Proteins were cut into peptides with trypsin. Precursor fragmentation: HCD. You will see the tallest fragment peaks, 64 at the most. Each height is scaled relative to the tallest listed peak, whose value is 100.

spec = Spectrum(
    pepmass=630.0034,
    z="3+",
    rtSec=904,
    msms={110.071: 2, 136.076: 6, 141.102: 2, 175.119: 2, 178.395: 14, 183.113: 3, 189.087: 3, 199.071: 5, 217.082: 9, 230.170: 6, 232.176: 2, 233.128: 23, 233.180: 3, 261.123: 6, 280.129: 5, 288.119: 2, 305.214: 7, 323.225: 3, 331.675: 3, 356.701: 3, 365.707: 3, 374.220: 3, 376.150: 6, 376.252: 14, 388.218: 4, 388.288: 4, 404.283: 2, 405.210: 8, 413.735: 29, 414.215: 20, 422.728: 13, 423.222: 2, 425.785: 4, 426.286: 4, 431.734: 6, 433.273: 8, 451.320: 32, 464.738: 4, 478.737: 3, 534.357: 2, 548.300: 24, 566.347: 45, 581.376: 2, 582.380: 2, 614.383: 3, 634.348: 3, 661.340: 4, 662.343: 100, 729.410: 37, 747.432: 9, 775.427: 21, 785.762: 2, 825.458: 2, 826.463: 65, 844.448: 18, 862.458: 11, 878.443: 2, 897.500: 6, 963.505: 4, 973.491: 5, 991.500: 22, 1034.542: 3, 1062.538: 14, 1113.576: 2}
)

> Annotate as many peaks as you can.
y1 +K(+304.21) (451.320); y2 +D (566.347); y3 +Y (729.410); y4 +P (826.463); y4++ (413.735); y5 +A (897.500); y7 +SE (1113.576); b1 +(+304.21)-A (376.252); b2 +G (433.273); b3 +D (548.300); b4 +N (662.343); b5 +I (775.427); b6 +S (862.458); b7 +E (991.500); b8 +A (1062.538); b6-H2O (844.448); b7-H2O (973.491); a4 (634.348); a5 (747.432); a7 (963.505); a8 (1034.542); internal SE-CO (189.087); internal SE-H2O (199.071); internal SE (217.082); internal PY-CO (233.128); internal PY (261.123); internal SEA (288.119); internal PYD (376.150); immonium Y (136.076); intact tag (305.214)

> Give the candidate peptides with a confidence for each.
(+304.21)-AGDNISEAPYDK(+304.21)
Match probability: 0.99

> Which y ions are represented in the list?
y1, y2, y3, y4, y5 and y7.

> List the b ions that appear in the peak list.
b1, b2, b3, b4, b5, b6, b7 and b8.

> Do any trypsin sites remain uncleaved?
No site was missed.